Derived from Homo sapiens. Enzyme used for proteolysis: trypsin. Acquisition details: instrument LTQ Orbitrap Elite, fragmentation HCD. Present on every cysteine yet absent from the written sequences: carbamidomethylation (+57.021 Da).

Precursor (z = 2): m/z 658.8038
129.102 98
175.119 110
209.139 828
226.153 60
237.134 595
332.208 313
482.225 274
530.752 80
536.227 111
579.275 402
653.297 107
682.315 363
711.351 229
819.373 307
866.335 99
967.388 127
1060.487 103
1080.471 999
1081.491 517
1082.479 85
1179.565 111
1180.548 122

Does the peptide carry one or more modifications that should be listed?
None.

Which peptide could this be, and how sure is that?
HVLTGSADNSCR
Confidence: 99%

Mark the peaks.
  1080.47 y10
  209.14 a2
  237.13 b2
  332.21 b3-18
  967.39 y9
  536.23 y4
  175.12 y1
  866.34 y8

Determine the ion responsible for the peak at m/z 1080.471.
The annotation at m/z 1080.471 is y10, which stands for the last 10 residues (LTGSADNSCR), charge 1+.

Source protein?
Eukaryotic translation initiation factor 3 subunit I (EIF3I, Q13347), residues 66 to 77.